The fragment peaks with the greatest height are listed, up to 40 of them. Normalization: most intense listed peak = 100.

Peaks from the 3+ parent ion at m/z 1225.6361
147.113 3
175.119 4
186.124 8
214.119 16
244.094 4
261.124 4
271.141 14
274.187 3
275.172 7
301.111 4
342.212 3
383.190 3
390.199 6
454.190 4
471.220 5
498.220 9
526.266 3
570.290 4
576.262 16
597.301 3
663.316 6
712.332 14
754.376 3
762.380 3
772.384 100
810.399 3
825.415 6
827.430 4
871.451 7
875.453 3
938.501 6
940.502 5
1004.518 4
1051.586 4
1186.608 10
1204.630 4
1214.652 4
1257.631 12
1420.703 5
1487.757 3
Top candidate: GNEAVVSGLLTYPPLM[+15.9949]AADILLYGTDLVPVGEDQK
Confidence in the match: very likely, 90%
Other possibilities: none in contention
PTMs: oxidation on M16; Formula: C165H264N38O54S; Theoretical neutral mass: 3673.8801 Da; Bonds covered: 14 of 34; Organism: Bacillus subtilis; Precursor neutral mass: 3673.886 Da; Residues the ladder does not order: G1-E3, A4-V5, S7-L9, T11-Y12, P13-L22, G24-L27, P29-V30, G31-E32
Peak assignments: [(147.113, "y1"), (275.172, "y2"), (390.199, "y3"), (576.262, "y5"), (772.384, "y7"), (871.451, "y8"), (1257.631, "y12"), (1420.703, "y13"), (301.111, "b3"), (471.220, "b5"), (570.290, "b6"), (827.430, "b9"), (940.502, "b10"), (1204.630, "b12"), (754.376, "y7-H2O"), (454.190, "b5-NH3"), (810.399, "b9-NH3"), (1186.608, "b12-H2O"), (244.094, "NE internal"), (261.124, "YP internal"), (383.190, "PVGE internal"), (498.220, "PVGED internal"), (526.266, "PPLM[+15.9949]A internal")]

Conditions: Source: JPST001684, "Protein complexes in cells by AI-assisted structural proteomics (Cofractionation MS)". The material is from Bacillus subtilis subsp. subtilis str. 168. Recorded for this sample: strain: 168. Proteolysis: trypsin. The instrument was Q Exactive.